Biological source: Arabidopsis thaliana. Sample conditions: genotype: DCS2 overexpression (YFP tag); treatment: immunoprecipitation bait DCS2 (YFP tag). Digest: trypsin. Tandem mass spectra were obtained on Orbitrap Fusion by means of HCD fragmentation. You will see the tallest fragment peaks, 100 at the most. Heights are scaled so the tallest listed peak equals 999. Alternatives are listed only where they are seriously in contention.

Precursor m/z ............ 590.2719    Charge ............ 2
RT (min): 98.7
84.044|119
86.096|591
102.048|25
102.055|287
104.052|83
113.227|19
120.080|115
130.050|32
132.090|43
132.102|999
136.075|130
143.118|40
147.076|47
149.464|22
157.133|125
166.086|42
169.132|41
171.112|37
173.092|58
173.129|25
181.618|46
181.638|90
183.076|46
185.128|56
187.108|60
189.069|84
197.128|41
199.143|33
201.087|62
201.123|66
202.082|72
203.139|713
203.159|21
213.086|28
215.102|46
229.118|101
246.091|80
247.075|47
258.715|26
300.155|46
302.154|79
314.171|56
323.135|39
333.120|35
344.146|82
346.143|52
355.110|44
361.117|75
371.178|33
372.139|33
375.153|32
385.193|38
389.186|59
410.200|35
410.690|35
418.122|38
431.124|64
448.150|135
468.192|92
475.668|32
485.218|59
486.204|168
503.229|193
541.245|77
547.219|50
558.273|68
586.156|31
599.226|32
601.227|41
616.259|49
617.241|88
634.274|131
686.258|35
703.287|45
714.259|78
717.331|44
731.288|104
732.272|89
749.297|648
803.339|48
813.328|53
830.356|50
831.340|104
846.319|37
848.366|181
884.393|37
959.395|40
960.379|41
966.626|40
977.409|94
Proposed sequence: MGLSNMDVEAL
Chance of being right: 0.99
Modifications: none | Mass error: -1.6 ppm | Explained intensity: 75% | Cleavages seen: 9 of 10 | Source protein: Large ribosomal subunit protein uL1y (RPL10AB, P59230) | Precursor neutral mass: 1178.529 Da
Annotation: 84.044 = E-H2O immonium, 86.096 = L/I immonium, 102.055 = E immonium, 104.052 = M immonium, 132.102 = y1, 143.118 = internal GL-CO, 171.112 = internal GL, 173.092 = internal EA-CO, 173.129 = internal LS-CO, 183.076 = internal EA-H2O, 185.128 = y2-H2O, 187.108 = internal DV-CO, 189.069 = b2, 201.087 = internal EA, 201.123 = internal LS, 202.082 = internal SN, 203.139 = y2, 215.102 = internal DV, 229.118 = internal VE, 246.091 = internal NM, 247.075 = internal MD, 300.155 = internal VEA, 302.154 = b3, 314.171 = y3-H2O, 344.146 = internal DVE, 346.143 = internal MDV, 361.117 = internal NMD, 371.178 = b4-H2O, 389.186 = b4, 448.150 = internal SNMD, 485.218 = b5-H2O, 486.204 = b5-NH3, 503.229 = b5, 616.259 = b6-H2O, 617.241 = b6-NH3, 634.274 = b6, 731.288 = b7-H2O, 732.272 = b7-NH3, 749.297 = b7, 830.356 = b8-H2O, 831.340 = b8-NH3, 848.366 = b8, 959.395 = b9-H2O, 960.379 = b9-NH3, 977.409 = b9